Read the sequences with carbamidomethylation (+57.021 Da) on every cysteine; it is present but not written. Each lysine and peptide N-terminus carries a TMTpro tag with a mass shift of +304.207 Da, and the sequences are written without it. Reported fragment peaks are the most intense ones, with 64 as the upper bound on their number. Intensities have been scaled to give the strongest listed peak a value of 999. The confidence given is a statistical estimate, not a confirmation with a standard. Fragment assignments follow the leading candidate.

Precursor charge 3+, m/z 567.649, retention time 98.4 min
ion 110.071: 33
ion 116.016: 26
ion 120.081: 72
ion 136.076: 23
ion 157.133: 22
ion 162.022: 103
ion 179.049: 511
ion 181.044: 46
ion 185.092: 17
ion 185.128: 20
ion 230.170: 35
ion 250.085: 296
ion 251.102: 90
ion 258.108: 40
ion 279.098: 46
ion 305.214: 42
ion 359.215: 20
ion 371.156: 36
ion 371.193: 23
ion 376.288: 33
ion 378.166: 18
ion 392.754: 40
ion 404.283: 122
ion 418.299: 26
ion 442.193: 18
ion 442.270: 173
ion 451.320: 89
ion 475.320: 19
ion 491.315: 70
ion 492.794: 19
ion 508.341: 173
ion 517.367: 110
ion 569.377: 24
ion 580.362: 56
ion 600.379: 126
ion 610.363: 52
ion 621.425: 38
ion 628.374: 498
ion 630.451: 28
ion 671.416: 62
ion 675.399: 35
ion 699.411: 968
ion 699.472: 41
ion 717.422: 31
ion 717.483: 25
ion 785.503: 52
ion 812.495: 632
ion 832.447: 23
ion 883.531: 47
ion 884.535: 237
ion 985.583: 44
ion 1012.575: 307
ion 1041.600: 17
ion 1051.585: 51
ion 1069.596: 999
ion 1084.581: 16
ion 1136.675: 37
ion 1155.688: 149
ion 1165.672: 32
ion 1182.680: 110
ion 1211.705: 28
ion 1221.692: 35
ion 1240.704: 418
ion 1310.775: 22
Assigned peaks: y1 = 179.05; y2 = 250.09; b1 = 404.28; b2 = 491.32; b3 = 628.37; b4 = 699.41; b5 = 812.50; b6 = 883.53; b6++ = 442.27; b7 = 1012.58; b8 = 1069.60; b9 = 1182.68; b3-H2O = 610.36; b8-H2O = 1051.59; b10-H2O = 1221.69; b12-H2O++ = 717.42; a1 = 376.29; a3 = 600.38; a4 = 671.42; a8 = 1041.60; int. AL-CO = 157.13; int. AL = 185.13; int. AEG = 258.11; int. LAEG = 371.19; imm. H = 110.07; whole tag = 305.21
Peptide: VSHALAEGLGVIAC
Estimated probability: 99%
Could also be: none in contention
Elemental formula: C68[13C]7H126N18[15N]2O22S
Calculated mass: 1699.9252 Da
Cleavages seen: 11 of 13
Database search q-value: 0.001
Protein match: Triosephosphate isomerase (Tpi1, P17751)
Protein positions: 114-127
Organism: Mus musculus
Observed mass: 1699.925 Da
Termini: one end was not made by the enzyme
Order not fixed by the main ion series: G10-I12

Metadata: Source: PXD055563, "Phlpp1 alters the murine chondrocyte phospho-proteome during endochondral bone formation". The specimen is from Mus musculus. Conditions of this sample: material: chondrocytes; extract: total protein (unenriched); fraction: 08. Protease: trypsin. The peptides were measured on Orbitrap Fusion Lumos.